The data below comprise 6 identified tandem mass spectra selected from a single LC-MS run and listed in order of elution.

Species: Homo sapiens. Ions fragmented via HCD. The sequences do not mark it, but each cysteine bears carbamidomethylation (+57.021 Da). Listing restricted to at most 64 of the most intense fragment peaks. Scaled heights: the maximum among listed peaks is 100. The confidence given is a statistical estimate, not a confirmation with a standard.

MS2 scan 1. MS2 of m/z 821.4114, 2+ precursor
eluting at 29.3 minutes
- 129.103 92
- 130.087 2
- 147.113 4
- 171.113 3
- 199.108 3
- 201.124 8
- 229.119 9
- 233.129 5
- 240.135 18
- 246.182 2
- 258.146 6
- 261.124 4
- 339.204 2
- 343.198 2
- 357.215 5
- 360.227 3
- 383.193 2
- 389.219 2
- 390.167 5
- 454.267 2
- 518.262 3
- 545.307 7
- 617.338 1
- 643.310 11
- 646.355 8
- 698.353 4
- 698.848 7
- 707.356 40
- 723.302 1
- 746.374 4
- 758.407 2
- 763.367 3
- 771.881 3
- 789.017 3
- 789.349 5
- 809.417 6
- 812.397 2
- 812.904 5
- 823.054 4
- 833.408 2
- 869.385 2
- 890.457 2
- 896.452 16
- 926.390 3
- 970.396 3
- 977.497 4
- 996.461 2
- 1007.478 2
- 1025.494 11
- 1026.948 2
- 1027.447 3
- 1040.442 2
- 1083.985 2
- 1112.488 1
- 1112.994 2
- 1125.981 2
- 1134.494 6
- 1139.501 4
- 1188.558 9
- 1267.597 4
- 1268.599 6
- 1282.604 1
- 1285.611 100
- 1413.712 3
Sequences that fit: {"VEKPYESYTGQNVK": "near certain"}
Modified residues: none
Molecular formula: C73H112N18O25
Calculated monoisotopic mass: 1640.8046 Da
Explained intensity: 87%
Taxon: Homo sapiens
Order not fixed by the main ion series: G10-Q11
Identified fragments:
1285.611  y11
129.103  y1-H2O
707.356  y12++
240.135  int EK-H2O
896.452  y8
643.310  y11++
1025.494  y9
229.119  b2
1188.558  y10
201.124  a2
646.355  y6
698.848  y12-NH3++
545.307  y5
1268.599  y11-H2O 13C
809.417  y7
258.146  int EK
390.167  int PYE
233.129  int PY-CO
812.904  precursor-NH3++
357.215  b3
1267.597  y11-H2O
698.353  y12-H2O++
147.113  y1
261.124  int PY
746.374  b6
360.227  y3
771.881  y13++
518.262  int EKPY
1413.712  y12
763.367  y13-NH3++
454.267  b4
246.182  y2
130.087  y1-NH3
1007.478  y9-H2O
339.204  b3-H2O
833.408  b7
389.219  int KPY
343.198  y3-NH3
1282.604  b11
617.338  b5

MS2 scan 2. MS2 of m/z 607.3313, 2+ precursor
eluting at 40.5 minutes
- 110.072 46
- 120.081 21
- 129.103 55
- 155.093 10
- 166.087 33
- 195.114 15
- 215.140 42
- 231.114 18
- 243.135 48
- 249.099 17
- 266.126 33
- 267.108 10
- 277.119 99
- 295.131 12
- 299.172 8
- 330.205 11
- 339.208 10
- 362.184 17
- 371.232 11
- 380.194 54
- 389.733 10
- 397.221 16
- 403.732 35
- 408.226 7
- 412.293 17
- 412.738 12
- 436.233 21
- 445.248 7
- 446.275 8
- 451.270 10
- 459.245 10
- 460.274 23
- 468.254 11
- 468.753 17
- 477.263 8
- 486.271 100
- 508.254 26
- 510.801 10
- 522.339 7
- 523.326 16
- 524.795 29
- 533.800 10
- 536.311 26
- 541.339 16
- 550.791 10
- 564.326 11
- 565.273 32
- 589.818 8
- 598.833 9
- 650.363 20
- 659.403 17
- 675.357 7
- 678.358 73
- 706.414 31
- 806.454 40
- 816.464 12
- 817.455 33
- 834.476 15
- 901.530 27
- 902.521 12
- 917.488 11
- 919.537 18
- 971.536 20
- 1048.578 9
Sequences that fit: {"LEHQGIKIEF": "near certain"}
Modified residues: none
Molecular formula: C56H88N14O16
Calculated monoisotopic mass: 1212.6503 Da
Explained intensity: 76%
Taxon: Homo sapiens
Order not fixed by the main ion series: none
Identified fragments:
486.271  y8++
277.119  y2-H2O
678.358  b6
380.194  b3
243.135  b2
110.072  H immonium
215.140  a2
806.454  b7
403.732  b7++
817.455  y7-NH3
266.126  int HQ
166.087  y1
565.273  b5
706.414  y6
524.795  b9++
901.530  b8-H2O
536.311  y4
508.254  b4
460.274  b8++
120.081  F immonium
436.233  int HQGI
971.536  y8
650.363  a6
919.537  b8
412.293  int GIKI
249.099  int EH-H2O
362.184  b3-H2O
834.476  y7
816.464  y7-H2O
902.521  b8-NH3
295.131  y2
371.232  int KIE
267.108  int EH
550.791  y9++
451.270  b8-H2O++
1048.578  b9
299.172  int QGI
477.263  y8-H2O++

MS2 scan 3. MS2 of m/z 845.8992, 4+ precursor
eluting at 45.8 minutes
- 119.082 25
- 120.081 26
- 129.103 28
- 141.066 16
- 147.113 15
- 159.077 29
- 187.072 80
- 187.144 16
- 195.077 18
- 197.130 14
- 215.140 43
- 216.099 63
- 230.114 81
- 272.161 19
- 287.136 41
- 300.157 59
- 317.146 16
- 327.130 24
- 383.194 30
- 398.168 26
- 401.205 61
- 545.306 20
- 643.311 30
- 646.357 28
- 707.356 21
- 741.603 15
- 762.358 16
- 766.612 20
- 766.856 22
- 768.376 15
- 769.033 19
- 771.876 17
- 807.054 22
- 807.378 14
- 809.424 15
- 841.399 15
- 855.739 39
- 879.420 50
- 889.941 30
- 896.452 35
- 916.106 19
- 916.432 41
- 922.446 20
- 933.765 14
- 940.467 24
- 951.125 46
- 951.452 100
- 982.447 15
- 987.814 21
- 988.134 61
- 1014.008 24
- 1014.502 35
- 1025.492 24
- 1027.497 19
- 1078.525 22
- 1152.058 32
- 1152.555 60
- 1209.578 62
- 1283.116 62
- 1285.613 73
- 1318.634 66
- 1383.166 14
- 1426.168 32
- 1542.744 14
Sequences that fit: {"GEITQSQAFDFEFTHVEKPYESYTGQNVK picked at isotope +1": "very likely"}
Modified residues: none
Molecular formula: C152H219N37O51
Calculated monoisotopic mass: 3378.5681 Da
Explained intensity: 79%
Taxon: Homo sapiens
Order not fixed by the main ion series: G1-E2, S6-Q7, H15-V16, P19-Y20, G25-V28
Identified fragments:
951.452  y24+++ 13C
230.114  int TQ
187.072  b2
1285.613  y11
1318.634  y22++
216.099  int QS
1209.578  y20++
1283.116  y21++
401.205  b4
1152.555  y19++ 13C
300.157  b3
879.420  y22+++
951.125  y24+++
215.140  int IT
287.136  int SQA
855.739  y21+++
1014.502  y17++ 13C
896.452  y8
1426.168  y24++
1152.058  y19++
643.311  y11++
889.941  y15++
383.194  b4-H2O
159.077  a2
646.357  y6
129.103  y1-H2O
120.081  F immonium
1025.492  y9
940.467  y16++
1014.008  y17++
1078.525  y18++
707.356  y12++
545.306  y5
272.161  a3
1027.497  y26+++
771.876  y13++
187.144  int IT-CO
317.146  int TQS
147.113  y1
809.424  y7
768.376  y19+++
841.399  precursor-NH3++++
1542.744  y13
197.130  int IT-H2O

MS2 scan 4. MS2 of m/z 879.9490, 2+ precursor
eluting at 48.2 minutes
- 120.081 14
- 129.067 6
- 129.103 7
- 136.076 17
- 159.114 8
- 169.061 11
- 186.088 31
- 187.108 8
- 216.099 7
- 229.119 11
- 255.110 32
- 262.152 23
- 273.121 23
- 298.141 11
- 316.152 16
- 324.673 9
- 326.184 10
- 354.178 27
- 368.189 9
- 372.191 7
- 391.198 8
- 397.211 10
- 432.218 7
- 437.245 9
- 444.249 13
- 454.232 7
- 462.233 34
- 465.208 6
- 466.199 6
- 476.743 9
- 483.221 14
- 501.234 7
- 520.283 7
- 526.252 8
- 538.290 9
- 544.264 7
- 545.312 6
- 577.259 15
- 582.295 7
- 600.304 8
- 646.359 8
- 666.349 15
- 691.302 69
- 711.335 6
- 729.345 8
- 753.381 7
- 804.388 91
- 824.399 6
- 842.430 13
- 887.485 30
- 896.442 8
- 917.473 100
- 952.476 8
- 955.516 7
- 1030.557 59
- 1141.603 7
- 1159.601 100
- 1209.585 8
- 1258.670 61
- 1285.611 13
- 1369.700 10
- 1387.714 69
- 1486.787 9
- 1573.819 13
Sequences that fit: {"GQSVEVEILLNDAESR": "near certain"}
Modified residues: none
Molecular formula: C73H123N21O29
Calculated monoisotopic mass: 1757.8796 Da
Explained intensity: 76%
Taxon: Homo sapiens
Order not fixed by the main ion series: G1-Q2, S15-R16
Identified fragments:
917.473  y8
1159.601  y10
804.388  y7
1387.714  y12
691.302  y6
1258.670  y11
1030.557  y9
462.233  y4
255.110  b3-H2O
186.088  b2
354.178  b4-H2O
273.121  b3
262.152  y2
316.152  int SVE
577.259  y5
483.221  b5-H2O
1573.819  y14
842.430  b8
169.061  b2-NH3
229.119  int VE
298.141  int SVE-H2O
1369.700  y12-H2O
1486.787  y13
729.345  b7
187.108  int SV
159.114  int SV-CO
391.198  y3
600.304  b6
501.234  b5
216.099  int QS
582.295  b6-H2O
955.516  b9
372.191  b4
711.335  b7-H2O

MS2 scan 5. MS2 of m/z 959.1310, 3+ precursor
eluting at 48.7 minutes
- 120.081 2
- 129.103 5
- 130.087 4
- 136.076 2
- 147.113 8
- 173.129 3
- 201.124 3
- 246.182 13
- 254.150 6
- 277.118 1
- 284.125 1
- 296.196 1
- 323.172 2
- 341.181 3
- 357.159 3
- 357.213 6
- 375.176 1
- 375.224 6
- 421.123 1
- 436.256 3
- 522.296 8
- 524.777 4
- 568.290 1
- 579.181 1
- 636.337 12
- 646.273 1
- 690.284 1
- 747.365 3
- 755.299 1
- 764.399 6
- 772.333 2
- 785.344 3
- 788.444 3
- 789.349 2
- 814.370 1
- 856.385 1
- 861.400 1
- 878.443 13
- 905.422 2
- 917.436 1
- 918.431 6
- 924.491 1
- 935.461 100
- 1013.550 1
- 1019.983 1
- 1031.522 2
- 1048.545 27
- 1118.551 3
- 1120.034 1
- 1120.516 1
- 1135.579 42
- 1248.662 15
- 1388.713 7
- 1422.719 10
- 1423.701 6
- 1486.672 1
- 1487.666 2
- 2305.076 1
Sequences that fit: {"(-17.03)-QTSSTPPRDLDSKACISIGNQNFEVK": "very likely"}
Modified residues: cyclisation to pyroglutamate on the N-terminus
Molecular formula: C121H195N35O44S
Calculated monoisotopic mass: 2874.3818 Da
Explained intensity: 80%
Taxon: Homo sapiens
Order not fixed by the main ion series: Q1-C15
Identified fragments:
935.461  y8
1135.579  y10
1048.545  y9
1248.662  y11
878.443  y7
246.182  y2
636.337  y5
522.296  y4
147.113  y1
375.224  y3
764.399  y6
918.431  y8-NH3
357.213  y3-H2O
129.103  y1-H2O
130.087  y1-NH3
524.777  y9++
201.124  int IS
173.129  int IS-CO
1118.551  y10-NH3
747.365  y6-NH3
120.081  F immonium
905.422  b17-H2O++
1031.522  y9-NH3
277.118  int FE
568.290  y10++
814.370  b15++

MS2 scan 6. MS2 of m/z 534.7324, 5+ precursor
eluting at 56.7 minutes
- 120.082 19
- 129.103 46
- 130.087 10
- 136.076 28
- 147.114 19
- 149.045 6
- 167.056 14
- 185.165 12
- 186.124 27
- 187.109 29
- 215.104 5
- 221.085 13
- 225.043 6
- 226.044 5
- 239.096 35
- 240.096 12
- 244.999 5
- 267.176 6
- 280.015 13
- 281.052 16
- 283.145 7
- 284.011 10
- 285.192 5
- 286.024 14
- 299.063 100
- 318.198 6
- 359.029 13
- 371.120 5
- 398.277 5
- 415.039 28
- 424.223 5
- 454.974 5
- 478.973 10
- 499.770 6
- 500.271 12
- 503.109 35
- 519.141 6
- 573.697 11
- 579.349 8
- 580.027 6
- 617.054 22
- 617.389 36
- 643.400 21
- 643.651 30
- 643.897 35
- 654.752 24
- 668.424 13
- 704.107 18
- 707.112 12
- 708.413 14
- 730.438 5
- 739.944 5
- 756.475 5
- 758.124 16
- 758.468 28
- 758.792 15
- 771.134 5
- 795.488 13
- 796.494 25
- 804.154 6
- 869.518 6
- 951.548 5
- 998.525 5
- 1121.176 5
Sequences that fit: {"VGKIYFLLVRIKIKHMEIDIIK": "very likely"}
Modified residues: none
Molecular formula: C128H217N31O28S
Calculated monoisotopic mass: 2668.6230 Da
Explained intensity: 31%
Taxon: Homo sapiens
Order not fixed by the main ion series: V1-K3, Y5-F6, V9-K14, H15-M16, E17-I20
Identified fragments:
129.103  a2
617.389  y15+++ 13C
136.076  Y immonium
654.752  y16+++
617.054  y15+++
643.400  b11-NH3++
147.114  y1
120.082  F immonium
758.124  y18+++
708.413  b6
130.087  y1-NH3
579.349  y14+++
267.176  b3-H2O
499.770  y8++
804.154  b20+++
730.438  y6
398.277  b4
998.525  y8
424.223  int IYF
285.192  b3